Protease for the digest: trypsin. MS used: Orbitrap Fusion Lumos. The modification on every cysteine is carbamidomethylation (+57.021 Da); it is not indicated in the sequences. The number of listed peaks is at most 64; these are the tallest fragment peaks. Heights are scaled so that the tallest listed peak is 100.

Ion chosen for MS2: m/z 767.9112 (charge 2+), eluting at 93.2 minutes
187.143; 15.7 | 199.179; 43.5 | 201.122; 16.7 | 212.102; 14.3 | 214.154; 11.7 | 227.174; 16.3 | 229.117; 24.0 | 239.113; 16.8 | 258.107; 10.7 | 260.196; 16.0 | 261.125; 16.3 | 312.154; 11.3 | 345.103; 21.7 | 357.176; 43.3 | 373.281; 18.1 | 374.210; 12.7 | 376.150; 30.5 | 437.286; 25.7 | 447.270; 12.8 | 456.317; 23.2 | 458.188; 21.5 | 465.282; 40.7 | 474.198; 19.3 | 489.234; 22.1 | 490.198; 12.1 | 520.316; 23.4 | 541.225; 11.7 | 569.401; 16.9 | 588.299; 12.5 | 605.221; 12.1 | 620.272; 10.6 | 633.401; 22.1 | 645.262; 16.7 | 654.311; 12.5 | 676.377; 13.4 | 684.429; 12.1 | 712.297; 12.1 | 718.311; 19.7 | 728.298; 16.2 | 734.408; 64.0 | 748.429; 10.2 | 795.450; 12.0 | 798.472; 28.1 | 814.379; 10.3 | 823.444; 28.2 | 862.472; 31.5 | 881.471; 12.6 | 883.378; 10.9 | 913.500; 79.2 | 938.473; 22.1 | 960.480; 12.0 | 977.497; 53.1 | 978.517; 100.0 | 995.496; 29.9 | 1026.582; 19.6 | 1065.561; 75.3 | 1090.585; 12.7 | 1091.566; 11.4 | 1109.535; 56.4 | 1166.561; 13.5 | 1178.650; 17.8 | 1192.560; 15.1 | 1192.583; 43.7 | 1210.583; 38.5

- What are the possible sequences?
  * VEQISPFPYDLVK, probability 99%

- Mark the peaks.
  734.408 y6
881.471 y7
978.517 y8
1065.561 y9
1178.650 y10
229.117 b2
357.176 b3
201.122 a2
376.150 PYD internal
489.234 PYDL internal
588.299 PYDLV internal
620.272 PFPYD internal

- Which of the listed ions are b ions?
  b2 and b3.

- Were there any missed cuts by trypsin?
  The peptide contains none.